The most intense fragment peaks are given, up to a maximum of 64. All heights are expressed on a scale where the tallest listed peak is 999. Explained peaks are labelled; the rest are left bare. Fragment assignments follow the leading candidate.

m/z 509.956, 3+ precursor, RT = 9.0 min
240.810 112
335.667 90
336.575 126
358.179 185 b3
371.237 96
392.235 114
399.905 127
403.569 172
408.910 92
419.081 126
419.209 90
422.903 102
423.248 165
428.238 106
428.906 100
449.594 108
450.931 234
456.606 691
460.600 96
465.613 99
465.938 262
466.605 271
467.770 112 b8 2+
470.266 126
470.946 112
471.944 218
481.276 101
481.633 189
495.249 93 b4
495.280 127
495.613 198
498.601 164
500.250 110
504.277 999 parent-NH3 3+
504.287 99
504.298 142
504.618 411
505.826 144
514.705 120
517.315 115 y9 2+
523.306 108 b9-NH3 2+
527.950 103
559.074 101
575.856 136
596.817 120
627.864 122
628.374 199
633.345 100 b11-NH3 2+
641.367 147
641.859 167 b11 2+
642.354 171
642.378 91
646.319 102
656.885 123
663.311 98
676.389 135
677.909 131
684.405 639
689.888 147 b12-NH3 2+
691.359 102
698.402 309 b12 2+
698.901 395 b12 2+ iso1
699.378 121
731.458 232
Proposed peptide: SNRHGLIRKYGLN (90%)
Modifications: none
Molecular formula: C66H110N24O18
Explained intensity: 24%
Bond coverage: 5 of 12
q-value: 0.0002
From protein: Small ribosomal subunit protein uS14 (Rps29, P62274)
Observed mass: 1526.846 Da
Stretches of unproven order: S1-R3, G5-R8, K9-G11

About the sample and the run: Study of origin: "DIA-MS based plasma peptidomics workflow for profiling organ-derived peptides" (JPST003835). Organism(s): Mus musculus. Keep in mind that nobody digested this sample with a protease before measuring it. Instrument = timsTOF HT.